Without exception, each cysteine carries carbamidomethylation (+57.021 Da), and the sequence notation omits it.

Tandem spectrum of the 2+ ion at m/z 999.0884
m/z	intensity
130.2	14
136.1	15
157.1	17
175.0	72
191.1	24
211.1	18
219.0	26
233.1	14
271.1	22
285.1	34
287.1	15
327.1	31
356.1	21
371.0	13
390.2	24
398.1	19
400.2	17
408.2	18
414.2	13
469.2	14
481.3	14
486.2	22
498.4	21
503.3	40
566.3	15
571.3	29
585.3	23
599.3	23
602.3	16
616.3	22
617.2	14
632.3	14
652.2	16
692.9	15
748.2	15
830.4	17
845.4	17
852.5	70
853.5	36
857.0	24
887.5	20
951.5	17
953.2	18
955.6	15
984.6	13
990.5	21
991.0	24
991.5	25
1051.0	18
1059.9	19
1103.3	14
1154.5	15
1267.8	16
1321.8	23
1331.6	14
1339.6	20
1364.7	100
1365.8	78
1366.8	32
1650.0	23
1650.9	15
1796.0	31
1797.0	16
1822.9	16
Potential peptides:
1) AFIGNLPIYRPGLSPILR | highly likely, 90%
Elemental formula: C95H153N25O22
Calculated mass: 1996.1622 Da
Share of listed intensity explained: 34%
Bond coverage: 7 of 17
Protein: Photosystem I reaction center subunit XI (psaL, Q116L4)
Location: 34-51
Precursor neutral mass: 1996.162 Da
Order taken from the database: A1-F2, I3-N5, P7-R10, P11-L13, P15-L17
Interpreted peaks: 136.1: immonium Y | 157.1: y1-H2O | 175.0: y1 | 191.1: a2 | 219.0: b2 | 271.1: y2-NH3 | 481.3: y4-NH3 | 486.2: b5-NH3 | 498.4: y4 | 503.3: b5 | 585.3: y5 | 599.3: b6-NH3 | 616.3: b6 | 748.2: y13++ | 852.5: y8 | 853.5: y8 M+1 | 1154.5: y10-NH3 | 1267.8: y11-NH3 | 1822.9: b17

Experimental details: Sample origin: Trichodesmium erythraeum IMS101. Conditions of this sample: strain: IMS101. The sample was digested using trypsin. MS instrument: Orbitrap Fusion. Low-resolution MS/MS; allow 0.5 m/z on fragment masses.